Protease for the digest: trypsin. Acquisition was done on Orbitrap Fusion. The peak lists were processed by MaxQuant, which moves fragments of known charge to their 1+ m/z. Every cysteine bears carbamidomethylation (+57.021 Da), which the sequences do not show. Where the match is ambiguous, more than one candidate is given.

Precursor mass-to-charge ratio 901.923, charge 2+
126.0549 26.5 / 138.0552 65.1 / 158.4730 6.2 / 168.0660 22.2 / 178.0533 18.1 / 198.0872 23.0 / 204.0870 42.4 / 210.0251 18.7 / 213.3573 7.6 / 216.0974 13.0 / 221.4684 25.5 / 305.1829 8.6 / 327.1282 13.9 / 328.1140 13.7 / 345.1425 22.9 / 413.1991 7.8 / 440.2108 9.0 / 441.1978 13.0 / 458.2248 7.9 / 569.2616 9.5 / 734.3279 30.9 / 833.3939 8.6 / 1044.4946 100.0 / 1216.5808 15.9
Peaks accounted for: 305.1829 -> y3+ | 734.3279 -> y7+ | 833.3939 -> y8+ | 1044.4946 -> y10+ | 1216.5808 -> y12+ | 216.0974 -> b2+ | 345.1425 -> b3+ | 458.2248 -> b4+ | 198.0872 -> b2-H2O+ | 327.1282 -> b3-H2O+ | 328.1140 -> b3-NH3+ | 440.2108 -> b4-H2O+ | 441.1978 -> b4-NH3+ | 569.2616 -> b5-H2O+
Best candidate: QSEIETAPNVGNEESAK
Estimated confidence: 99%
Runners-up: n/a
Mods: none
Formula: C73H119N21O32
Explained intensity: 55%
Bond coverage: 8 of 16
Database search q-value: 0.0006
Observed mass: 1801.831 Da
Stretches of unproven order: Q1-S2, T6-A7, P8-N9, G11-E14, S15-K17